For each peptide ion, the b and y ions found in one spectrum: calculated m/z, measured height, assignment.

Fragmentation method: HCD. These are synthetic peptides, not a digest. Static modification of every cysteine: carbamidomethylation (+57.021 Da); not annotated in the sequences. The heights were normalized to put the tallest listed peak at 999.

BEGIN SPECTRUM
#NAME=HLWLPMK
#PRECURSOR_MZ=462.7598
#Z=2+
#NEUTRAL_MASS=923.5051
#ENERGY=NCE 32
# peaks
    147.113:529 y1
    251.150:565 b2
    278.153:164 y2
    375.206:999 y3
    437.230:283 b3
    488.290:104 y4
    550.314:840 b4
    647.366:30 b5
    674.369:192 y5
    778.407:88 b6
    787.453:178 y6
END SPECTRUM

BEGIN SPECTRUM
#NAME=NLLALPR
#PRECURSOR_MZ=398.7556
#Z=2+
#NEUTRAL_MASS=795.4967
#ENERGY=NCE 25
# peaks
    175.119:18 y1
    228.134:305 b2
    272.172:68 y2
    285.192:20 y5^2
    341.218:153 b3
    385.256:110 y3
    412.255:22 b4
    456.293:615 y4
    569.377:999 y5
    682.461:19 y6
END SPECTRUM

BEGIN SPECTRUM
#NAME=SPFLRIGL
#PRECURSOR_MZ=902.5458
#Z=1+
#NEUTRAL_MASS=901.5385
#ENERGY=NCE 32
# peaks
    185.092:240 b2
    332.160:731 b3
    445.245:296 b4
    458.309:167 y4
    571.393:105 y5
    601.346:999 b5
    714.430:130 b6
    718.461:143 y6
    771.451:244 b7
    815.514:109 y7
END SPECTRUM

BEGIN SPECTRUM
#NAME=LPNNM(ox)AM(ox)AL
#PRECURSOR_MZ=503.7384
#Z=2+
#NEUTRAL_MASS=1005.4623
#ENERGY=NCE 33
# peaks
    132.102:999 y1
    203.139:378 y2
    439.230:158 b4
    586.265:402 b5
    657.302:709 b6
    804.338:223 b7
    875.375:238 b8
END SPECTRUM

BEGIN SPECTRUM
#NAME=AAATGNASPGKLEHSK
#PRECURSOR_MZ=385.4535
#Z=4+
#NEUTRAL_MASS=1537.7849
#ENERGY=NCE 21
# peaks
    143.081:166 b2
    147.113:10 y1
    186.106:1 y3^2
    214.119:26 b3
    234.145:25 y2
    299.171:98 y8^3
    307.169:3 y5^2
    315.166:17 b4
    328.182:30 y9^3
    351.861:3 y10^3
    371.204:25 y3
    372.188:15 b5
    389.875:5 y11^3
    399.727:39 y7^2
    408.883:6 y12^3
    442.565:82 y13^3
    448.253:999 y8^2
    466.244:30 y14^3
    486.231:75 b6
    489.923:2 y15^3
    491.769:192 y9^2
    500.246:16 y4
    527.288:73 y10^2
    557.268:79 b7
    584.309:51 y11^2
    584.801:33 b13^2
    612.820:316 y12^2
    613.330:221 y5
    663.344:116 y13^2
    698.863:5 y14^2
    741.425:13 y6
    798.447:30 y7
    895.500:28 y8
    982.532:5 y9
    1053.569:2 y10
END SPECTRUM

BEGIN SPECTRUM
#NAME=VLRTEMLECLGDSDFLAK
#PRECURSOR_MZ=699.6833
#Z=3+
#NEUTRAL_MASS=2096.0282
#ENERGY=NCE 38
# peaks
    147.113:430 y1
    213.160:211 b2
    218.150:335 y2
    331.234:270 y3
    369.261:71 b3
    478.302:291 y4
    593.329:71 y5
    599.351:671 b5
    680.361:272 y6
    730.392:999 b6
    795.388:148 y7
    843.476:558 b7
    852.410:774 y8
    965.494:147 y9
    972.518:795 b8
    1132.549:155 b9
END SPECTRUM

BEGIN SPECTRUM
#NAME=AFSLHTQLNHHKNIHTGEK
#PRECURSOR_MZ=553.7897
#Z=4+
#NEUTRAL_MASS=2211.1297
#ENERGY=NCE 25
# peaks
    147.113:35 y1
    219.113:156 b2
    306.145:26 b3
    434.225:33 y4
    532.286:56 y9^2
    552.957:57 y14^3
    593.645:79 b15^3
    598.643:165 y15^3
    600.815:19 y10^2
    636.338:88 y16^3
    665.349:999 y17^3
    689.349:52 b18^3
    714.371:178 y18^3
    714.379:178 y12^2
    764.892:23 b13^2
    785.394:17 b7
    828.932:39 y14^2
    889.964:51 b15^2
END SPECTRUM

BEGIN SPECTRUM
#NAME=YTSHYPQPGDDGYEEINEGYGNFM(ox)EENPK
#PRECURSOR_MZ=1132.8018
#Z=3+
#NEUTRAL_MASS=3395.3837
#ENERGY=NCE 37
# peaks
    147.113:223 y1
    244.166:660 y2
    358.208:395 y3
    487.251:98 y4
    489.209:400 b4
    616.294:226 y5
    652.273:999 b5
    763.329:159 y6
    870.345:126 b15^2
    877.384:729 b7
    910.398:153 y7
    1081.462:287 y9
    1146.485:174 b10
    1244.525:160 y10
    1261.512:137 b11
    1301.547:247 y11
    1318.533:243 b12
    1481.597:182 b13
END SPECTRUM

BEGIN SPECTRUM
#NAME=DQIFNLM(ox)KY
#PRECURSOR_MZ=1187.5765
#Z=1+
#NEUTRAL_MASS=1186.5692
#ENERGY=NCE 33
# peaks
    244.093:999 b2
    310.176:270 y2
    357.177:750 b3
    457.212:258 y3
    504.245:197 b4
    570.296:125 y4
    618.288:214 b5
    684.339:122 y5
    731.372:464 b6
    831.407:105 y6
    878.408:20 b7
    944.491:35 y7
    1006.503:12 b8
END SPECTRUM

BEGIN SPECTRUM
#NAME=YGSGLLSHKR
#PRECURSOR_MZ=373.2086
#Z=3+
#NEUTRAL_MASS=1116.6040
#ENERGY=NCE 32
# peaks
    175.119:385 y1
    220.640:85 y3^2
    221.092:110 b2
    264.156:107 y4^2
    303.214:190 y2
    320.698:212 y5^2
    377.240:90 y6^2
    405.751:201 y7^2
    440.273:260 y3
    449.267:171 y8^2
    477.778:220 y9^2
    527.305:999 y4
    640.389:811 y5
    753.473:86 y6
    810.494:143 y7
END SPECTRUM

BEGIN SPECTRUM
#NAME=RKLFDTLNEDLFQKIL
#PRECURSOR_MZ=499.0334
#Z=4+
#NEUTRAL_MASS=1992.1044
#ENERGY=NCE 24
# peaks
    132.102:171 y1
    187.144:8 y3^2
    245.186:28 y2
    251.173:11 y4^2
    273.182:3 b4^2
    324.708:167 y5^2
    330.191:4 b8^3
    330.695:6 b5^2
    373.205:35 b9^3
    373.281:81 y3
    381.250:35 y6^2
    398.287:6 b3
    411.547:22 b10^3
    437.761:60 b7^2
    438.763:10 y7^2
    449.242:5 b11^3
    494.782:135 b8^2
    501.340:172 y4
    545.356:3 b4
    559.304:150 b9^2
    560.306:22 y9^2
    583.649:17 b14^3
    613.008:5 y15^3
    616.817:999 b10^2
    621.344:53 b15^3
    648.408:250 y5
    660.383:24 b5
    673.359:249 b11^2
    746.893:54 b12^2
    761.492:37 y6
    810.923:151 b13^2
    874.515:18 b7
    874.970:74 b14^2
    876.519:20 y7
    988.557:7 b8
    1232.627:8 b10
END SPECTRUM

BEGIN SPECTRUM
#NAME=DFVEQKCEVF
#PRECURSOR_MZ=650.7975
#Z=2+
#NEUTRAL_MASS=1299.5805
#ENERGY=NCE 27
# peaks
    166.086:819 y1
    263.103:999 b2
    265.155:234 y2
    362.171:340 b3
    454.203:45 b7^2
    491.214:134 b4
    518.724:233 b8^2
    519.750:64 y8^2
    568.258:59 b9^2
    619.272:83 b5
    682.323:192 y5
    747.367:54 b6
    810.381:178 y6
    907.398:110 b7
    939.424:364 y7
    1036.440:750 b8
    1038.492:168 y8
    1135.509:263 b9
END SPECTRUM

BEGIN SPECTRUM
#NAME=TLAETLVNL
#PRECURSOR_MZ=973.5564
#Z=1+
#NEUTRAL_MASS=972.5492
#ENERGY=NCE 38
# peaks
    132.102:12 y1
    215.139:999 b2
    246.145:94 y2
    286.176:372 b3
    345.213:18 y3
    415.219:260 b4
    516.266:128 b5
    629.350:45 b6
END SPECTRUM

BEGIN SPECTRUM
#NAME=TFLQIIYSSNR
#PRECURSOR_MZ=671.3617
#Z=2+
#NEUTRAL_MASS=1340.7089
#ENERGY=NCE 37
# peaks
    175.119:167 y1
    249.123:881 b2
    289.162:41 y2
    362.207:181 b3
    376.194:92 y3
    463.226:272 y4
    490.266:83 b4
    603.350:36 b5
    626.289:639 y5
    739.373:999 y6
    852.457:767 y7
    980.516:523 y8
    1093.600:343 y9
END SPECTRUM